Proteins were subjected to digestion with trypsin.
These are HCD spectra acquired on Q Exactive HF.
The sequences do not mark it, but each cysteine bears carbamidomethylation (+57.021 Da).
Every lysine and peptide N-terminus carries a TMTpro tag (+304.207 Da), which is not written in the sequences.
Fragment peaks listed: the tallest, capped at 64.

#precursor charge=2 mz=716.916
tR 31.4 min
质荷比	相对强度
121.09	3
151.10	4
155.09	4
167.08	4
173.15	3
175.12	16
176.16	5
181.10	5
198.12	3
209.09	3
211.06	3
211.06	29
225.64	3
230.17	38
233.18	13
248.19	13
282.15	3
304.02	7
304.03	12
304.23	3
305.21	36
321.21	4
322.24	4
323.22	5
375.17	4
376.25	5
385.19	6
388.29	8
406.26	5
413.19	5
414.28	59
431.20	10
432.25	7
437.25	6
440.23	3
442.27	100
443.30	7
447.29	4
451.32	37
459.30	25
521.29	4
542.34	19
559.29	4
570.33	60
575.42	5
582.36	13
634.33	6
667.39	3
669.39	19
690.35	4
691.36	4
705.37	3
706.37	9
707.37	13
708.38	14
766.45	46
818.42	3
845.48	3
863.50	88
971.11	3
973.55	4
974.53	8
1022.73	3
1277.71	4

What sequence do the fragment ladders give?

Neutral mass 1431.817 Da (precursor m/z 716.916, 2+).

Beginning at water plus a proton (19.018), read the y ions from the C-terminus:
y1 451.32: +432.30 = K(+304.21)
y2 582.36: +131.04 = M
y3 669.39: +87.03 = S
y4 766.45: +97.06 = P
y5 863.50: +97.05 = P
Intact peptide (MH+) less the final y ion: 569.32 = a gap, perhaps H + Q, after taking off the terminal +304.21

b series | from N-terminus | start H+ (1.007):
b1 442.27: +441.26 = H with the terminal +304.21
b2 570.33: +128.06 = Q
b3 667.39: +97.06 = P

HQPPSMK matches; calculated mass 1431.815 Da.

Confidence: confident
Explained peaks:
- b1, 442.27
- y5, 863.50
- b2, 570.33
- a1, 414.28
- y4, 766.45
- y1, 451.32
- cleaved tag, 305.21
- y3, 669.39
- a2, 542.34
- y2, 582.36
- y6-NH3, 974.53
- y5(2+), 432.25
- internal-PPSM, 413.19
- y6-H2O, 973.55
- y5-H2O, 845.48
- b3, 667.39
- internal-PPS, 282.15